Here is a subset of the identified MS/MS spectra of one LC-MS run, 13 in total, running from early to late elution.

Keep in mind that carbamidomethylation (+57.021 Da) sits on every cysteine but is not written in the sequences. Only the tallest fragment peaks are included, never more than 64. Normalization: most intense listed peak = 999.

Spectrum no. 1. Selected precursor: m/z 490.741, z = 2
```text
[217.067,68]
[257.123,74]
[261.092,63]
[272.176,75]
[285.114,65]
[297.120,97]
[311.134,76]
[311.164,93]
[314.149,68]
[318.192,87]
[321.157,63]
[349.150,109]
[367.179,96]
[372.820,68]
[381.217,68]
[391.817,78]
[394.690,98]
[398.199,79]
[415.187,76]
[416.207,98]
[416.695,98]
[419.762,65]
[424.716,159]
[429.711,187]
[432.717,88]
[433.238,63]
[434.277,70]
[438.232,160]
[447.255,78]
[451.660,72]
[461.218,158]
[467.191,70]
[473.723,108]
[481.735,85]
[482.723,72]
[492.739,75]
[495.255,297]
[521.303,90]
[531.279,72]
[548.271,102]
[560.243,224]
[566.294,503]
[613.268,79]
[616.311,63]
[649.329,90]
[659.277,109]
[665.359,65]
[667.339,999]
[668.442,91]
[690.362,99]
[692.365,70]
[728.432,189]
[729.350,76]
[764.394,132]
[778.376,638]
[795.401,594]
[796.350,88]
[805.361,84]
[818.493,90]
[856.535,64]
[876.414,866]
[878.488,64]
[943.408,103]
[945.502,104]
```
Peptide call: NAQTAGGYAK
Confidence: 0.99
Mods: none; Molecular formula: C41H65N13O15
Peak assignments:
- 297.120: b3-NH3+
- 314.149: b3+
- 349.150: int(AGGY)
- 381.217: y3+
- 398.199: y8++
- 415.187: b4+
- 424.716: y9-H2O++
- 438.232: y4+
- 481.735: p-H2O++
- 495.255: y5+
- 566.294: y6+
- 649.329: y7-H2O+
- 667.339: y7+
- 778.376: y8-NH3+
- 795.401: y8+

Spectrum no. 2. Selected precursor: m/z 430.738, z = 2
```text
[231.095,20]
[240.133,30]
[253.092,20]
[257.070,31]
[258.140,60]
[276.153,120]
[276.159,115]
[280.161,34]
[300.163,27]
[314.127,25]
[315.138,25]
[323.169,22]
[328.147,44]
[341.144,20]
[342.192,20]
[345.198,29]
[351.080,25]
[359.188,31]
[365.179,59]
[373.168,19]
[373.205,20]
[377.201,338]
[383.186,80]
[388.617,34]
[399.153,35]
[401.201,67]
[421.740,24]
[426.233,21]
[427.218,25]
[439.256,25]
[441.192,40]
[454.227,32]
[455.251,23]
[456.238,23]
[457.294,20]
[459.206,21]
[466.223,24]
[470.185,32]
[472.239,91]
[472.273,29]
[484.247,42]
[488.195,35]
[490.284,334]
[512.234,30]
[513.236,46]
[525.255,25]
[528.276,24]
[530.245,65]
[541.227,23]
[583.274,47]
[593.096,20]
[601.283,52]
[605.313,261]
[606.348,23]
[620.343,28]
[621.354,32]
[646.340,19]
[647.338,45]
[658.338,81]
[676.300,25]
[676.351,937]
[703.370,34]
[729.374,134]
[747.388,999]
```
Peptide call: IAADLTEK
Confidence: 0.99
Mods: none; Molecular formula: C37H65N9O14
Peak assignments:
- 231.095: int(TE)
- 258.140: y2-H2O+
- 276.153: y2+
- 359.188: y3-H2O+
- 377.201: y3+
- 401.201: int(ADLT)
- 421.740: p-H2O++
- 459.206: int(DLTE)
- 472.273: y4-H2O+
- 490.284: y4+
- 605.313: y5+
- 658.338: y6-H2O+
- 676.351: y6+
- 729.374: y7-H2O+
- 747.388: y7+

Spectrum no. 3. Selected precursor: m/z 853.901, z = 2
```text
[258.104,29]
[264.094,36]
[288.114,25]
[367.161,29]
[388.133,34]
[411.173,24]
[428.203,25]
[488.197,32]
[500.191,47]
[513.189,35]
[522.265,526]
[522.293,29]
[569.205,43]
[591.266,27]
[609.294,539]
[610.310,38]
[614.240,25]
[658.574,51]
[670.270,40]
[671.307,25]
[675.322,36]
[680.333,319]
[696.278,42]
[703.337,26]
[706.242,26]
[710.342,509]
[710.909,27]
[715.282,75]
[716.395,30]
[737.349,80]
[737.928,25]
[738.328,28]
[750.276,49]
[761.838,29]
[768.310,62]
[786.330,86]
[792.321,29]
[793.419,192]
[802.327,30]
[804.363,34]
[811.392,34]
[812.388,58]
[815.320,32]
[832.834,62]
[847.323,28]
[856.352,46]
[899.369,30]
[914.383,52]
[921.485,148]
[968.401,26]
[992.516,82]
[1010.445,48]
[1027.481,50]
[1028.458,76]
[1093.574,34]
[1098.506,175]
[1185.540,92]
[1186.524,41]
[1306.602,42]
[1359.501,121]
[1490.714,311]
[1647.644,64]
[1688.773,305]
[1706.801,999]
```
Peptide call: TDAPDNTAQLASPSYR
Confidence: 0.99
Mods: none; Molecular formula: C71H111N21O28
Peak assignments:
- 288.114: b3+
- 367.161: b4-H2O+
- 500.191: b5+
- 522.265: y4+
- 609.294: y5+
- 614.240: b6+
- 680.333: y6+
- 710.342: y13++
- 715.282: b7+
- 737.349: y14-NH3++
- 768.310: b8-H2O+
- 786.330: b8+
- 793.419: y7+
- 914.383: b9+
- 921.485: y8+
- 992.516: y9+
- 1010.445: b10-NH3+
- 1027.481: b10+
- 1093.574: y10+
- 1098.506: b11+
- 1185.540: b12+
- 1490.714: y14+
- 1706.801: p+

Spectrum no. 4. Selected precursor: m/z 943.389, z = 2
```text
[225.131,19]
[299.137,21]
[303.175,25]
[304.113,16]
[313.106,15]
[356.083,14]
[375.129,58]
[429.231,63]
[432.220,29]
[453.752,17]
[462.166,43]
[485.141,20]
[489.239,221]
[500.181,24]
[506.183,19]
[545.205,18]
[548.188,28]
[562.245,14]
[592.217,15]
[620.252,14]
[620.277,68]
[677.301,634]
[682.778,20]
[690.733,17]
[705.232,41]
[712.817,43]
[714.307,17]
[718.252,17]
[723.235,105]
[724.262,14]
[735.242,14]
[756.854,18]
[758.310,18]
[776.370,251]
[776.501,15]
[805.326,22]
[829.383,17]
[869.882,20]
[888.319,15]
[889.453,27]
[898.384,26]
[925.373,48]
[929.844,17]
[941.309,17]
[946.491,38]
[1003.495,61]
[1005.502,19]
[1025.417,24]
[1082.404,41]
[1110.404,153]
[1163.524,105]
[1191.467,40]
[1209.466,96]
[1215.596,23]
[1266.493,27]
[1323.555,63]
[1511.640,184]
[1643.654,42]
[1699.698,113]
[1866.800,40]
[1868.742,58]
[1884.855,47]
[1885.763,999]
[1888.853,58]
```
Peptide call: DAGMSTCCGGIVGMGEQR
Confidence: 0.99
Mods: only the fixed ones; Molecular formula: C71H120N24O28S4
Peak assignments:
- 303.175: y2+
- 375.129: b4+
- 432.220: y3+
- 462.166: b5+
- 489.239: y4+
- 545.205: b6-H2O+
- 620.277: y5+
- 677.301: y6+
- 705.232: b7-H2O+
- 712.817: y13++
- 723.235: b7+
- 776.370: y7+
- 889.453: y8+
- 946.491: y9+
- 1003.495: y10+
- 1082.404: a11+
- 1110.404: b11+
- 1163.524: y11+
- 1191.467: b12-H2O+
- 1209.466: b12+
- 1266.493: b13+
- 1323.555: y12+
- 1511.640: y14+
- 1699.698: y16+
- 1885.763: p+

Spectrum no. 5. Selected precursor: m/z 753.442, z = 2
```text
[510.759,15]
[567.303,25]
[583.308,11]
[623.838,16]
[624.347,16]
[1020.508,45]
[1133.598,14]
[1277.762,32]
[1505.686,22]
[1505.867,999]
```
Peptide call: LDRPTPGPGEILIK
Confidence: 0.90
Mods: none; Molecular formula: C68H116N18O20
Peak assignments:
- 510.759: b10++
- 567.303: b11++
- 583.308: b5+
- 623.838: b12++
- 1020.508: b10+
- 1133.598: b11+
- 1277.762: y12+
- 1505.867: p+

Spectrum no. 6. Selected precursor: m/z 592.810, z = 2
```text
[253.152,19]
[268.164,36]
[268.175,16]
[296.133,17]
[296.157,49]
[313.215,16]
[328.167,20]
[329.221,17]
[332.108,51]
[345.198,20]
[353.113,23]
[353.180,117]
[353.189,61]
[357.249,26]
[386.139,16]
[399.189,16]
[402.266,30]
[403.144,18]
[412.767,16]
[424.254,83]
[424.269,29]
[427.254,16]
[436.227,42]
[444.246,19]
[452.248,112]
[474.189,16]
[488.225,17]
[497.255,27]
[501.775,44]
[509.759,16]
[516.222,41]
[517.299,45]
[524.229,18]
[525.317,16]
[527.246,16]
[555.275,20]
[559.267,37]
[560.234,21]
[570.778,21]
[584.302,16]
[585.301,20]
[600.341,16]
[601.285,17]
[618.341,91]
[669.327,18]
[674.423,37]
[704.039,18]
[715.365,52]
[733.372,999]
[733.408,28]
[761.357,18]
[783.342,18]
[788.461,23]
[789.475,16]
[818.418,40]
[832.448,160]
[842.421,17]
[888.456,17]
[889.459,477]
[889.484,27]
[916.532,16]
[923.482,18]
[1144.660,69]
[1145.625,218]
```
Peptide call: [-17.0265]-QAIGVDTDALAK
Confidence: 0.99
Mods: cyclisation to pyroglutamate on the N-terminus; Molecular formula: C51H85N13O19
Peak assignments:
- 268.164: a3+
- 296.157: b3+
- 332.108: int(DTD)
- 353.180: b4+
- 402.266: y4+
- 403.144: int(DTDA)
- 424.254: a5+
- 436.227: y9-H2O++
- 452.248: b5+
- 501.775: y10++
- 517.299: y5+
- 584.302: p-NH3++
- 600.341: y6-H2O+
- 618.341: y6+
- 715.365: y7-H2O+
- 733.372: y7+
- 783.342: b8+
- 832.448: y8+
- 889.459: y9+

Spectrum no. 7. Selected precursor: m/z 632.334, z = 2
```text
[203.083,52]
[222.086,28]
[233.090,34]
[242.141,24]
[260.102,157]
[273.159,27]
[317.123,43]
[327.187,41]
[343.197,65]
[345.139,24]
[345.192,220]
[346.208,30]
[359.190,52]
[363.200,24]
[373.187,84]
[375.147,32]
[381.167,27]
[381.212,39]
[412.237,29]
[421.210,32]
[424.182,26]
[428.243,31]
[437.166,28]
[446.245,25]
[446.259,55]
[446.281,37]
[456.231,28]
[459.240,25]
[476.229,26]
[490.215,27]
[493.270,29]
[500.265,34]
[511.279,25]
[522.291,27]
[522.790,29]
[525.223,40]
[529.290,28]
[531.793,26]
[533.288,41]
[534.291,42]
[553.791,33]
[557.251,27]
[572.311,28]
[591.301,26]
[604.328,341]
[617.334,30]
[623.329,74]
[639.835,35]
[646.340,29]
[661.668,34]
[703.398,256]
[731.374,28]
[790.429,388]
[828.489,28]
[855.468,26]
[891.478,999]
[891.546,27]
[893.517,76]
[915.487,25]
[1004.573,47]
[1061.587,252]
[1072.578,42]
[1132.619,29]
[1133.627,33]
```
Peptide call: MAGITSVASDALK
Confidence: 0.99
Mods: none; Molecular formula: C53H94N14O19S
Peak assignments:
- 203.083: b2+
- 260.102: b3+
- 343.197: y7-H2O++
- 345.139: int(ASDA)
- 345.192: a4+
- 359.190: int(GITS)
- 373.187: b4+
- 428.243: y4-H2O+
- 446.245: y9++
- 446.259: y4+
- 456.231: b5-H2O+
- 522.291: y11-H2O++
- 522.790: y11-NH3++
- 533.288: y5+
- 604.328: y6+
- 623.329: p-H2O++
- 703.398: y7+
- 731.374: b8+
- 790.429: y8+
- 891.478: y9+
- 1004.573: y10+
- 1061.587: y11+
- 1132.619: y12+
- 1133.627: y12+ M+1

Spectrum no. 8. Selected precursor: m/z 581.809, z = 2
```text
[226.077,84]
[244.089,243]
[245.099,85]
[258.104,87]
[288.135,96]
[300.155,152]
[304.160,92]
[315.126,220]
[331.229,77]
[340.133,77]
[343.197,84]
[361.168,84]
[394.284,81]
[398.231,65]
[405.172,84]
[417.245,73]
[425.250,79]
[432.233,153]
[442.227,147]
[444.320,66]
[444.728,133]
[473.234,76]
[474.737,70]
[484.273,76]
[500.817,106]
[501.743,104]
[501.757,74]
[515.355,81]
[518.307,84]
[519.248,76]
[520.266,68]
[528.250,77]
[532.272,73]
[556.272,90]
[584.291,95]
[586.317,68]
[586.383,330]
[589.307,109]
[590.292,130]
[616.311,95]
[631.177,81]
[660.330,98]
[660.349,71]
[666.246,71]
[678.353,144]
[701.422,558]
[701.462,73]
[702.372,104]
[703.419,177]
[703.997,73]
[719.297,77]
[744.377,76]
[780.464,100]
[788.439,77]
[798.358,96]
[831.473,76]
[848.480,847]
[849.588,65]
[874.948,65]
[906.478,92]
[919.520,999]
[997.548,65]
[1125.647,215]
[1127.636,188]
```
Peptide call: DQAFDAAIALK
Confidence: 0.99
Mods: none; Molecular formula: C52H83N13O17
Peak assignments:
- 226.077: b2-H2O+
- 244.089: b2+
- 258.104: int(DAA)
- 315.126: b3+
- 331.229: y3+
- 405.172: int(AFDA)
- 444.320: y4+
- 515.355: y5+
- 586.383: y6+
- 701.422: y7+
- 719.297: b7+
- 831.473: y8-NH3+
- 848.480: y8+
- 919.520: y9+

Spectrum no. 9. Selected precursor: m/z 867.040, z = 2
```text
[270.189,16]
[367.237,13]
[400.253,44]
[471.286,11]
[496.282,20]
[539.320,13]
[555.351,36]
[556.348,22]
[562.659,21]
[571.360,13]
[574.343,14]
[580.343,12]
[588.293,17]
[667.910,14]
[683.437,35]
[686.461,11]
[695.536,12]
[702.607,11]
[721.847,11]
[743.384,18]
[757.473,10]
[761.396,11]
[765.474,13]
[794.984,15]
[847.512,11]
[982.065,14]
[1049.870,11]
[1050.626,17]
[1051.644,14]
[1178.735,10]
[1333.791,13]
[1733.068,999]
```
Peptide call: LLSQLKPNGVLVAPVGK
Confidence: 0.90
Mods: none; Molecular formula: C80H141N21O21
Peak assignments:
- 400.253: y4+
- 471.286: y5+
- 555.351: b5+
- 683.437: b6+
- 765.474: b15++
- 1050.626: b10+
- 1178.735: y12+
- 1733.068: p+

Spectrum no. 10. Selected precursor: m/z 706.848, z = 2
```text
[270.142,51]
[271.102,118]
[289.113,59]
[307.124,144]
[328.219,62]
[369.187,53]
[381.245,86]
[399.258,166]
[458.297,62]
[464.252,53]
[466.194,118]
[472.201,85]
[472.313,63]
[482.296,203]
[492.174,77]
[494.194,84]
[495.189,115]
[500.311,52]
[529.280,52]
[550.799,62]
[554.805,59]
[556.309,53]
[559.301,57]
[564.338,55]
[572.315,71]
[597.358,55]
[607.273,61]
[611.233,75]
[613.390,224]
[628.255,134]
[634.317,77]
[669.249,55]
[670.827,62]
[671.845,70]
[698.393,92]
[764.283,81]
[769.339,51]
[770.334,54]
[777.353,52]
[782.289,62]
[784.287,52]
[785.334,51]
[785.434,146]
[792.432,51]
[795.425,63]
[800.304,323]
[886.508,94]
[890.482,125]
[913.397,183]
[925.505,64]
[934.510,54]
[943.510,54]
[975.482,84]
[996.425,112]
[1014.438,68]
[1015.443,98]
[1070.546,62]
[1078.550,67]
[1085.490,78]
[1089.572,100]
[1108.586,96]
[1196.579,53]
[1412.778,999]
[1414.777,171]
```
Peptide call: LTLATLGDTGYSSN
Confidence: 0.99
Mods: none; Molecular formula: C60H97N15O24
Peak assignments:
- 289.113: y3-H2O+
- 307.124: y3+
- 328.219: b3+
- 381.245: b4-H2O+
- 399.258: b4+
- 472.313: a5+
- 482.296: b5-H2O+
- 500.311: b5+
- 611.233: y6-NH3+
- 613.390: b6+
- 628.255: y6+
- 782.289: y8-H2O+
- 785.434: b8+
- 800.304: y8+
- 913.397: y9+
- 925.505: b10-H2O+
- 943.510: b10+
- 996.425: y10-H2O+
- 1014.438: y10+
- 1085.490: y11+

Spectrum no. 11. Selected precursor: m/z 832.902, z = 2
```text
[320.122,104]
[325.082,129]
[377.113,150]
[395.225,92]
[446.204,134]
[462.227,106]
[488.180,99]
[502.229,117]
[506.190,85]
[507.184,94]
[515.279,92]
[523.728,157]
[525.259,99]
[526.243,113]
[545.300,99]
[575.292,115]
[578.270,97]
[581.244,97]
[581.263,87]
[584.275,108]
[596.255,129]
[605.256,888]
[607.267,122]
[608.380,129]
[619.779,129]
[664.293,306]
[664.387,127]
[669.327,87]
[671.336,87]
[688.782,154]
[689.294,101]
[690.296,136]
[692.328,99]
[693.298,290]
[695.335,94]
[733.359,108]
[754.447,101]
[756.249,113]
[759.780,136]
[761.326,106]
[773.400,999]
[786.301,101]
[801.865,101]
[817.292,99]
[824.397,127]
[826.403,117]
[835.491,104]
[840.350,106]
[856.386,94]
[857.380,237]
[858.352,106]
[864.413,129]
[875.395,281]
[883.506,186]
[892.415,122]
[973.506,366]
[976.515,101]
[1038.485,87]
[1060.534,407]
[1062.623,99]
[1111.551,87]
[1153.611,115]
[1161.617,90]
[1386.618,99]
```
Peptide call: GDFADVSSIPMAAVER
Confidence: 0.90
Mods: none; Molecular formula: C71H113N19O25S
Peak assignments:
- 320.122: b3+
- 488.180: b5-H2O+
- 506.190: b5+
- 545.300: y5+
- 605.256: b6+
- 773.400: y7+
- 824.397: p-NH3++
- 864.413: a9+
- 892.415: b9+
- 973.506: y9+
- 1060.534: y10+

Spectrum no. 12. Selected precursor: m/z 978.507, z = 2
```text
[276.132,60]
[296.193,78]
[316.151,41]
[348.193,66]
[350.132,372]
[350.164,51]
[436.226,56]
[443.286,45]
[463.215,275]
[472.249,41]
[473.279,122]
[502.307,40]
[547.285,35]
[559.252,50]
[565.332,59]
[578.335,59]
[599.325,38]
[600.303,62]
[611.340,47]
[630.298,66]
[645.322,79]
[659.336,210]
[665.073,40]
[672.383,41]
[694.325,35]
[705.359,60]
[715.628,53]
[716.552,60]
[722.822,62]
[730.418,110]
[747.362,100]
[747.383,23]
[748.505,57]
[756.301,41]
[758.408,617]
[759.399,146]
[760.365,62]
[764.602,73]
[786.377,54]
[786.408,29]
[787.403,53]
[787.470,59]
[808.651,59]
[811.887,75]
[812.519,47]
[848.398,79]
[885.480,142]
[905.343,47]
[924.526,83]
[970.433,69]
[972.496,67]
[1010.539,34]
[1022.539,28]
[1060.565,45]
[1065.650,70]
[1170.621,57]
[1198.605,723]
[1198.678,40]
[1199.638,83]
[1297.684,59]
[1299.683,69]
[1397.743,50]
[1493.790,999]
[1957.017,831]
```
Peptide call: FSDIPVVPTDVPTDGQIR
Confidence: 0.90
Mods: none; Molecular formula: C87H138N22O29
Peak assignments:
- 316.151: int(SDI)
- 350.132: b3+
- 463.215: b4+
- 473.279: y4+
- 659.336: b6+
- 758.408: b7+
- 786.408: y7+
- 885.480: y8+
- 1170.621: b11+
- 1198.605: y11+
- 1297.684: y12+
- 1493.790: y14+

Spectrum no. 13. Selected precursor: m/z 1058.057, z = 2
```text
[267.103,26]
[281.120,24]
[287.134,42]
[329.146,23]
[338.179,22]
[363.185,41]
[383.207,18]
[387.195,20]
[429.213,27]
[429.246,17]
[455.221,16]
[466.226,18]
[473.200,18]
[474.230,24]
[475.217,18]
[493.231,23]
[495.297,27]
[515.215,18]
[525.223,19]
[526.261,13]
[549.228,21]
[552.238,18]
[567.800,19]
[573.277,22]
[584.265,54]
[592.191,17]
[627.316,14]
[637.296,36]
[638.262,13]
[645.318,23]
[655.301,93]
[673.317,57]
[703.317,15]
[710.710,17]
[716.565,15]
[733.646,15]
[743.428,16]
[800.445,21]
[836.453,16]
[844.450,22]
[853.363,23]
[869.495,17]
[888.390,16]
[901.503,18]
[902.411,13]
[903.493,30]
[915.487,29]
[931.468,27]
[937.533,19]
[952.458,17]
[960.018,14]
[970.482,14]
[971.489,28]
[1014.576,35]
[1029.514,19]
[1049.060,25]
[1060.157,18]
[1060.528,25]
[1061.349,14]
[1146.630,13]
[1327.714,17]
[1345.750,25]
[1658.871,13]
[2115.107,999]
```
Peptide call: GAASIGSEPSIMLTGPALVSEK
Confidence: 0.90
Mods: none; Molecular formula: C91H155N23O32S
Peak assignments:
- 287.134: b4+
- 363.185: y3+
- 526.261: b7-H2O+
- 645.318: a8+
- 655.301: b8-H2O+
- 673.317: b8+
- 743.428: y7+
- 800.445: y8+
- 901.503: y9+
- 952.458: b11-H2O+
- 970.482: b11+
- 1014.576: y10+
- 1049.060: p-H2O++
- 1327.714: y13-H2O+
- 1345.750: y13+
- 1658.871: y16+
- 2115.107: p+

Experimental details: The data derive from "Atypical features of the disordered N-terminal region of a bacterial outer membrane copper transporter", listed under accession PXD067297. The biological source of the sample is Caulobacter vibrioides NA1000. Caulobacter vibrioides strains with mutated or truncated PcoB (outer membrane copper transporter) and PcoA were compared by proteomics of periplasmic/outer membrane fractions. The study asks how the PcoB N-terminal domain affects PcoA and PcoB abundance and stability. Periplasmic/OM extraction with Zwittergent, FASP digestion with trypsin or trypsin/Glu-C, nanoElute C18 column, timsTOF Pro PASEF, Mascot search. Conditions of this sample: strain: NA1000; medium: PYE. Peptides were generated by digestion with trypsin. Data acquired on timsTOF Pro.